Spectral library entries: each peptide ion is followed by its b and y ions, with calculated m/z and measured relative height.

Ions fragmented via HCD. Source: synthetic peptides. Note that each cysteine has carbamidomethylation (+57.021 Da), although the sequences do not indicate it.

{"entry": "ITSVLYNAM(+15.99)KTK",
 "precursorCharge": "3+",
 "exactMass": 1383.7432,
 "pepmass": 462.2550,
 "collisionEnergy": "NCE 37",
 "ions": [[147.11, 22, "y1"], [215.14, 42, "b2"], [248.16, 31, "y2"], [376.26, 45, "y3"], [401.24, 13, "b4"], [436.22, 24, "y7++"], [492.76, 18, "y8++"], [523.29, 29, "y4"], [542.30, 3, "y9++"], [594.33, 40, "y5"], [708.37, 83, "y6"], [791.43, 3, "b7"], [871.43, 100, "y7"], [984.52, 50, "y8"]]}

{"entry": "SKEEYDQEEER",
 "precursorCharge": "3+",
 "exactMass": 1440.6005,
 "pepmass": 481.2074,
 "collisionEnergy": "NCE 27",
 "ions": [[175.12, 16, "y1"], [216.13, 20, "b2"], [304.16, 38, "y2"], [345.18, 9, "b3"], [345.66, 6, "y5++"], [376.66, 20, "b6++"], [433.20, 78, "y3"], [440.69, 4, "b7++"], [474.22, 35, "b4"], [484.70, 2, "y7++"], [562.25, 100, "y4"], [637.28, 25, "b5"], [677.79, 3, "y10++"], [690.31, 31, "y5"], [752.31, 34, "b6"], [805.33, 11, "y6"], [880.37, 10, "b7"], [968.40, 2, "y7"], [1009.41, 2, "b8"]]}

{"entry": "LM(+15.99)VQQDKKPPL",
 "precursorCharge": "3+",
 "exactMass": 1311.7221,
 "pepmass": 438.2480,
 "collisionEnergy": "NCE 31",
 "ions": [[132.10, 9, "y1"], [229.15, 37, "y2"], [261.13, 20, "b2"], [291.70, 5, "y5++"], [326.21, 100, "y3"], [349.22, 2, "y6++"], [360.20, 5, "b3"], [413.25, 6, "y7++"], [454.30, 13, "y4"], [477.27, 19, "y8++"], [488.25, 2, "b4"], [494.27, 3, "b8++"], [526.81, 86, "y9++"], [591.32, 3, "b10++"], [600.33, 69, "y10++"], [697.42, 9, "y6"], [825.48, 14, "y7"], [953.54, 1, "y8"]]}

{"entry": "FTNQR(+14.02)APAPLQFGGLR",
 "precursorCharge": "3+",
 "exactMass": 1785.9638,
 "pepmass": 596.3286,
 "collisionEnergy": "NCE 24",
 "ions": [[249.12, 11, "b2"], [275.16, 1, "y5++"], [331.17, 3, "b5++"], [345.22, 3, "y3"], [366.69, 8, "b6++"], [402.25, 22, "y4"], [415.22, 6, "b7++"], [444.26, 100, "y8++"], [450.74, 36, "b8++"], [499.26, 23, "b9++"], [528.30, 9, "y10++"], [549.31, 49, "y5"], [555.81, 27, "b10++"], [563.82, 2, "y11++"], [619.84, 29, "b11++"], [648.88, 5, "y12++"], [661.34, 2, "b5"], [677.37, 51, "y6"], [693.37, 8, "b12++"], [712.91, 8, "y13++"], [721.88, 2, "b13++"], [732.38, 10, "b6"], [769.93, 49, "y14++"], [790.46, 15, "y7"], [820.46, 14, "y15++"], [887.51, 50, "y8"], [900.47, 68, "b8"], [958.55, 4, "y9"], [1055.60, 5, "y10"], [1110.61, 9, "b10"], [1238.66, 2, "b11"]]}

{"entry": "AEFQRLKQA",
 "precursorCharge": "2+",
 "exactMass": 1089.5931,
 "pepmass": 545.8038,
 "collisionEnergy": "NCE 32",
 "ions": [[201.09, 100, "b2"], [218.11, 30, "y2"], [316.66, 1, "b5++"], [346.21, 11, "y3"], [348.16, 4, "b3"], [372.23, 2, "y6++"], [437.25, 17, "b7++"], [445.76, 56, "y7++"], [459.29, 3, "y4"], [476.21, 1, "b4"], [501.28, 85, "b8++"], [510.29, 27, "y8++"], [615.39, 14, "y5"], [632.32, 17, "b5"], [743.45, 19, "y6"], [745.40, 14, "b6"], [873.49, 73, "b7"], [890.52, 42, "y7"], [1001.55, 1, "b8"], [1019.56, 3, "y8"]]}